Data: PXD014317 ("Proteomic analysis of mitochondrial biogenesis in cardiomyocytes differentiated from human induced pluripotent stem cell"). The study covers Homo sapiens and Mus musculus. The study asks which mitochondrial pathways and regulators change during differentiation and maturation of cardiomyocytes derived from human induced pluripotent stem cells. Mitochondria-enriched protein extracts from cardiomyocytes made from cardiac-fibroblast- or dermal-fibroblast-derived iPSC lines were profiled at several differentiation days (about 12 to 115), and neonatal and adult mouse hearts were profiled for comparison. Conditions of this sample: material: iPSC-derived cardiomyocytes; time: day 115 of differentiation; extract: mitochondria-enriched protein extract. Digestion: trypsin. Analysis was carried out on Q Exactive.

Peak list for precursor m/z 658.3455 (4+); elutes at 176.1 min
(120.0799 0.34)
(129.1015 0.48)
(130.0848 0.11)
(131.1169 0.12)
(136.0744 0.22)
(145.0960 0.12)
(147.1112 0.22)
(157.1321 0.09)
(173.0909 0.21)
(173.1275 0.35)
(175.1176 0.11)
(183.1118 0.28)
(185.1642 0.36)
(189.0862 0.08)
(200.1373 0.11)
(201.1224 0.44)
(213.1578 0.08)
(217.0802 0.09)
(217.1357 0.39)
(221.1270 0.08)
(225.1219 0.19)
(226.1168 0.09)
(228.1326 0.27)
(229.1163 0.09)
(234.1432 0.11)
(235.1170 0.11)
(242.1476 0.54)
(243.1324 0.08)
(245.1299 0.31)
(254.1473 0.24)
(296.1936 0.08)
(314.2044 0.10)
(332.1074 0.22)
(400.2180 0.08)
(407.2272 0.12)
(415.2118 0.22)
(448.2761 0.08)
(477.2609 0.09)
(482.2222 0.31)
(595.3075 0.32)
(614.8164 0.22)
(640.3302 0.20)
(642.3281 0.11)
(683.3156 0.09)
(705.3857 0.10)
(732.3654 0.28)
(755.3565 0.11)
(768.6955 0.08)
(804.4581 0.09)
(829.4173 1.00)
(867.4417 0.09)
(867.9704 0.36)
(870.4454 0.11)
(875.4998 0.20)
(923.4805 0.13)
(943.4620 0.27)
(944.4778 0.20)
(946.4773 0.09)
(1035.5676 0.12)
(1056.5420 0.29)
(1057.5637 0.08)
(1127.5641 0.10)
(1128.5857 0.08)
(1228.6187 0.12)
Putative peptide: INKLM(ox)NESLMLVTALNPHIGYDK [0.70] / INKLMNESLM(ox)LVTALNPHIGYDK [0.30]
The fragments leave the site open.
Neutral mass: 2629.353 Da
Peak assignments (first sequence):
y1-H2O+	129.1015
y1-NH3+	130.0848
Y immonium	136.0744
y1+	147.1112
a2+	200.1373
b2+	228.1326
internal-LVT-H2O	296.1936
internal-LVT	314.2044
internal-TALN	400.2180
y7++	415.2118
y4+	482.2222
y5+	595.3075
y11++	614.8164
internal-PHIGYD	683.3156
y6+	732.3654
y7+	829.4173
y8+	943.4620
y9+	1056.5420
y10+	1127.5641
y11+	1228.6187